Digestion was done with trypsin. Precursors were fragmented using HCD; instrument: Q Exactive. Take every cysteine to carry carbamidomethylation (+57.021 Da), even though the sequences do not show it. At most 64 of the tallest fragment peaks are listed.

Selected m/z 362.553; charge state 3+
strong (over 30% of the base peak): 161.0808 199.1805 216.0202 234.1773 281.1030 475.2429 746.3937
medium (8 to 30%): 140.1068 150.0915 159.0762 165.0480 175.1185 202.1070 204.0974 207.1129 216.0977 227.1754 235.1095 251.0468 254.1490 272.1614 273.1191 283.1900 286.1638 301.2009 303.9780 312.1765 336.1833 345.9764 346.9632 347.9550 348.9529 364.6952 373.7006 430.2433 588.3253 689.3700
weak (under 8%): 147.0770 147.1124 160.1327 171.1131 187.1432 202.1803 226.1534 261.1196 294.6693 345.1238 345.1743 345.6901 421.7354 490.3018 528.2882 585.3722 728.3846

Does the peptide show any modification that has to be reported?
Negative.

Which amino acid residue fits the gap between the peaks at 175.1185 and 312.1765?
Spacing 137.0580 -> histidine (H), residue mass 137.0589.

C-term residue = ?
Arginine, i.e. R.

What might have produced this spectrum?
LLIGTLYHR (0.99)

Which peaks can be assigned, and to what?
175.1185 y1, 199.1805 a2, 227.1754 b2, 254.1490 IGT-H2O internal, 272.1614 IGT internal, 294.6693 y4²⁺, 312.1765 y2, 336.1833 y5-H2O²⁺, 364.6952 y6-H2O²⁺, 373.7006 y6²⁺, 430.2433 y7²⁺, 475.2429 y3, 588.3253 y4, 689.3700 y5, 728.3846 y6-H2O, 746.3937 y6

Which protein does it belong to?
Serum paraoxonase/arylesterase 2 (PON2, Q58DS7), residues 340 to 348.

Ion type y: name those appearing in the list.
y1, y2, y3, y4, y5, y6 and y7.

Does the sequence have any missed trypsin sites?
None.

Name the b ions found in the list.
b2.